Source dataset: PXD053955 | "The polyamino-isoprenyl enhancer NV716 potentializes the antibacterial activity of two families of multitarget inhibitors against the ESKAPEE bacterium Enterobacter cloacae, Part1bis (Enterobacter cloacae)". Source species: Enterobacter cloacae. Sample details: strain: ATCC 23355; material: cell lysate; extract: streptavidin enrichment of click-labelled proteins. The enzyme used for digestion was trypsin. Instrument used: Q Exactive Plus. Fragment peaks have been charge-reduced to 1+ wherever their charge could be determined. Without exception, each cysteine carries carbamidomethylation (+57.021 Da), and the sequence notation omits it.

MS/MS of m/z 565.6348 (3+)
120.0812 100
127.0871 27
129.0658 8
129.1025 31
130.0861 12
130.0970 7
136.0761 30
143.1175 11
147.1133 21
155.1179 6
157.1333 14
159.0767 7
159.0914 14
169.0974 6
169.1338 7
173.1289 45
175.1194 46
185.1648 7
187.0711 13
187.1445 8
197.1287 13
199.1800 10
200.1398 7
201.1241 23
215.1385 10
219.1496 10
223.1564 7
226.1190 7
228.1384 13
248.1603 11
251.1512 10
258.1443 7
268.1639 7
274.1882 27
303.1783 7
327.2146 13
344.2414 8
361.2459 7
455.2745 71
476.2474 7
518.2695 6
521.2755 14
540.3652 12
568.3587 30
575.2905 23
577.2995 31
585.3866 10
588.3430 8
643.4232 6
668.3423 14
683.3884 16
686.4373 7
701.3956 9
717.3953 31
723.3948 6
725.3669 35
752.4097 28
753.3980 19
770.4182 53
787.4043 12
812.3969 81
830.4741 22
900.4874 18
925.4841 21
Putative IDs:
#1 RAVQIN(deam)SLSGFCLTK, probability 0.99
Molecular formula: C73H123N21O23S
Calculated mass: 1693.8821 Da
Matched intensity: 59%
Backbone bonds with an ion: 12 of 14
Protein's organism: Enterobacter cloacae
Residues the ladder does not order: R1-V3
Peak annotations: 120.0812: imm F | 812.3969: y7 | 455.2745: b4 | 770.4182: b7 | 173.1289: internal-SL-CO | 725.3669: y6 | 129.1025: y1-H2O | 568.3587: b5 | 752.4097: b7-H2O | 201.1241: internal-SL | 147.1133: y1 | 925.4841: y8 | 753.3980: b7-NH3 | 683.3884: b6 | 668.3423: y5 | 521.2755: y4 | 197.1287: internal-LT-H2O | 327.2146: b3 | 228.1384: b4^2 | 130.0861: y1-NH3 | 540.3652: a5 | 248.1603: y2 | 215.1385: internal-LT | 187.1445: internal-LT-CO | 258.1443: internal-LSG | 361.2459: y3